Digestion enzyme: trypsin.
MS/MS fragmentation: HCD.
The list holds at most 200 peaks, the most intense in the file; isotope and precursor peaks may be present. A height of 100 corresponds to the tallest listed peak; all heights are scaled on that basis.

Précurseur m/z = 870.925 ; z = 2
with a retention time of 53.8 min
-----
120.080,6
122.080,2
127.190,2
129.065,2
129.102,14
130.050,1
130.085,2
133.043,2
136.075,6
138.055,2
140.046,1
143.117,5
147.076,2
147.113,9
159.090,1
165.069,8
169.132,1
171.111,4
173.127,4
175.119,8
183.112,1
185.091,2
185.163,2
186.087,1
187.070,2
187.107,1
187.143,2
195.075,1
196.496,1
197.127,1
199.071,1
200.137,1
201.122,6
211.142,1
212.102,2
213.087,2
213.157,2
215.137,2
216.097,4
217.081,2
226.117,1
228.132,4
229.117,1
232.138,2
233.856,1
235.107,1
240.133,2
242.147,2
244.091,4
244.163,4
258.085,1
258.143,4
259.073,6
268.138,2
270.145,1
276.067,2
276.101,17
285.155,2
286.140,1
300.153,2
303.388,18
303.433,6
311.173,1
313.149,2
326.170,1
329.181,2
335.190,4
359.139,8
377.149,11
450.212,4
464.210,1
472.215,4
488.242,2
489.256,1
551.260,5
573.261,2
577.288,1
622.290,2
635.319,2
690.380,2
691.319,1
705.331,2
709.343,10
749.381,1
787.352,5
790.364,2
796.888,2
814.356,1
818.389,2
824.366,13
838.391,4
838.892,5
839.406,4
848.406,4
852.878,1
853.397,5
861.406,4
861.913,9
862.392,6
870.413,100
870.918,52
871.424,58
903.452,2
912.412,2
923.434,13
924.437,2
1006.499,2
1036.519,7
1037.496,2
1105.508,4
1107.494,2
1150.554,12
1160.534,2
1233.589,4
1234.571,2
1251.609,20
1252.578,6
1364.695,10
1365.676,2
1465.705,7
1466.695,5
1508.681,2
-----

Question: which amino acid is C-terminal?
That is lysine (K).

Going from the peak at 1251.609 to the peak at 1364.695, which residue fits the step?
The difference is 113.086, which corresponds to leucine or isoleucine (L/I), residue mass 113.084.

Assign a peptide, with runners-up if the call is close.
M(+15.99)QTLTNLVDSATDTSK
Match confidence: very strong, 99%
Could also be: n/a

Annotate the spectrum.
129.102	y1-H2O
130.085	y1-NH3
147.113	y1
187.143	internal TL-CO
197.127	internal TL-H2O
199.071	internal TD-H2O
212.102	b2-CH4SO
215.137	internal TL
216.097	internal TN
217.081	internal TD
259.073	b2-NH3
276.101	b2
311.173	internal LTN-H2O
313.149	b3-CH4SO
329.181	internal LTN
335.190	y3
359.139	b3-H2O
377.149	b3
450.212	y4
472.215	b4-H2O
551.260	y5
573.261	b5-H2O
691.319	y7-H2O
705.331	b6
709.343	y7
824.366	y8
861.913	precursor-H2O^2
870.918	precursor^2
871.424	precursor^2 M+1
923.434	y9
924.437	y9 M+1
1036.519	y10
1150.554	y11
1233.589	y12-H2O
1234.571	y12-NH3
1251.609	y12
1364.695	y13

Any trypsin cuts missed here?
Count: 0.